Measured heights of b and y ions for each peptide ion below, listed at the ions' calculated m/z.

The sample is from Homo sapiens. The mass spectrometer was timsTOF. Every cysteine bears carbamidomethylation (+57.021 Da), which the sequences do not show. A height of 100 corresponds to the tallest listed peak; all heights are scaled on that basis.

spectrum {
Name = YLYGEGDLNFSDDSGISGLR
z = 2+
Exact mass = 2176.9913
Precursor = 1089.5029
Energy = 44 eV
mass/charge, Relative, annotation
432.2565, 43, y4
440.2180, 43, b3
626.2820, 100, b5
683.3035, 30, b6
689.3940, 28, y7
798.3304, 56, b7
804.4210, 26, y8
1006.4800, 35, y10
1025.4574, 65, b9
1153.5483, 39, y11
1267.5913, 77, y12
}

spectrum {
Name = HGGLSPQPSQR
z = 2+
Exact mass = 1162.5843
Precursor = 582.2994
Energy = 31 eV
mass/charge, Relative, annotation
252.1091, 11, b3
303.1775, 6, y2
365.1932, 18, b4
390.2096, 13, y3
452.2252, 34, b5
487.2623, 20, y4
549.2780, 13, b6
615.3209, 11, y5
677.3365, 14, b7
712.3737, 38, y6
774.3893, 9, b8
799.4057, 67, y7
861.4213, 11, b9
912.4897, 11, y8
969.5112, 14, y9
989.4799, 14, b10
1026.5327, 100, y10
}

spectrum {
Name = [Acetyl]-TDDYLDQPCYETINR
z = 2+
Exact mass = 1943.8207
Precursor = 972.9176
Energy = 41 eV
mass/charge, Relative, annotation
259.0925, 60, b2
289.1619, 60, y2
374.1194, 58, b3
402.2459, 34, y3
503.2936, 21, y4
537.1827, 49, b4
632.3362, 64, y5
650.2668, 71, b5
765.2938, 44, b6
795.3995, 49, y6
893.3523, 100, b7
955.4302, 26, y7
990.4051, 28, b8
1052.4829, 39, y8
1180.5415, 29, y9
1295.5685, 28, y10
1408.6526, 54, y11
}

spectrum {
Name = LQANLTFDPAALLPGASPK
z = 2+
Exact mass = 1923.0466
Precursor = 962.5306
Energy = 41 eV
mass/charge, Relative, annotation
313.1870, 28, b3
331.1976, 35, y3
427.2299, 36, b4
459.2562, 17, y5
540.3140, 51, b5
556.3090, 100, y6
641.3617, 22, b6
669.3930, 33, y7
782.4771, 11, y8
788.4301, 40, b7
853.5142, 28, y9
903.4570, 31, b8
924.5513, 16, y10
1021.6041, 52, y11
1071.5470, 12, b10
1136.6310, 25, y12
1142.5841, 25, b11
1255.6681, 17, b12
1283.6995, 24, y13
1368.7522, 28, b13
1384.7471, 32, y14
1497.8312, 10, y15
1680.8955, 17, b17
}

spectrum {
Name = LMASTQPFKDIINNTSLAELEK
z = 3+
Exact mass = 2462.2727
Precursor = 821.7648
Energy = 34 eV
mass/charge, Relative, annotation
245.1318, 60, b2
316.1689, 61, b3
518.2820, 80, y4
560.2788, 73, b10^2+
589.3192, 47, y5
616.3301, 94, y11^2+
616.8208, 50, b11^2+
632.3073, 42, b6
673.3629, 62, b12^2+
702.4033, 78, y6
730.3843, 100, b13^2+
730.3856, 58, y13^2+
787.4058, 96, b14^2+
789.4352, 56, y7
794.4330, 47, y14^2+
837.9296, 32, b15^2+
876.4284, 29, b8
890.4829, 43, y8
916.4937, 70, y16^2+
1004.5234, 43, b9
1004.5259, 55, y9
1031.0468, 29, y18^2+
1074.5627, 66, y19^2+
1110.0813, 55, y20^2+
1118.5688, 25, y10
1119.5503, 37, b10
1159.0908, 93, b21^2+
1175.6016, 88, y21^2+
1232.6344, 49, b11
1459.7614, 24, b13
1459.7639, 42, y13
}

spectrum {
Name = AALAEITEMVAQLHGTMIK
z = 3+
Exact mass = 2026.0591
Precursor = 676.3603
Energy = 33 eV
mass/charge, Relative, annotation
256.1656, 43, b3
260.1969, 55, y2
327.2027, 85, b4
456.2453, 54, b5
492.2850, 24, y4
549.3065, 50, y5
549.3104, 80, y10^2+
569.3293, 46, b6
614.8307, 68, y11^2+
679.3520, 100, y12^2+
686.3654, 35, y6
729.8758, 51, y13^2+
786.4178, 65, y14^2+
799.4495, 37, y7
850.9391, 76, y15^2+
886.4577, 53, y16^2+
927.5081, 75, y8
942.9997, 60, y17^2+
998.5452, 26, y9
1097.6135, 27, y10
1228.6541, 37, y11
}

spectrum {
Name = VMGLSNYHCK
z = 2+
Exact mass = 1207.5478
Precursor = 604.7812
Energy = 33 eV
mass/charge, Relative, annotation
231.1162, 71, b2
288.1376, 26, b3
307.1435, 66, y2
444.2024, 34, y3
607.2657, 51, y4
721.3086, 40, y5
808.3406, 91, y6
921.4247, 24, y7
978.4462, 100, y8
1109.4867, 28, y9
}